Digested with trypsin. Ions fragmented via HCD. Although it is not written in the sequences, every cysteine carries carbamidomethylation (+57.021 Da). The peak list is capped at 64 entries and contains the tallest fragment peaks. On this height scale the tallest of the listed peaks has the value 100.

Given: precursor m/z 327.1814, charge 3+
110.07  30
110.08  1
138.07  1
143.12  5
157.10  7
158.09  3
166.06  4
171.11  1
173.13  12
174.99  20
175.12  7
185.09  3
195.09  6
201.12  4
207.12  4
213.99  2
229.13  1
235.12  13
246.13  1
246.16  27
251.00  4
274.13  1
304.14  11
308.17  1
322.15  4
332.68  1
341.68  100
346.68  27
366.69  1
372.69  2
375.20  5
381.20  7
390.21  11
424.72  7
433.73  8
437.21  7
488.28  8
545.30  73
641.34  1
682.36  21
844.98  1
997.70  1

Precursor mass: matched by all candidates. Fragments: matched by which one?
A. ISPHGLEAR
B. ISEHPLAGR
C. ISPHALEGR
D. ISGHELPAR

A, sequence ISPHGLEAR.

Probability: 99%
Peak assignments:
Imm-H	110.07
internal GL-CO	143.12
internal SP-CO	157.10
y1-NH3	158.09
internal GL	171.11
a2	173.13
y1	175.12
internal SP	185.09
internal HG	195.09
b2	201.12
internal PH-CO	207.12
y2-NH3	229.13
internal PH	235.12
y2	246.16
internal SPH-H2O	304.14
internal HGL	308.17
internal SPH	322.15
y6-H2O²⁺	332.68
y6²⁺	341.68
y3	375.20
y7-H2O²⁺	381.20
y7²⁺	390.21
y8-H2O²⁺	424.72
y8²⁺	433.73
internal HGLE	437.21
y4	488.28
y5	545.30
y6	682.36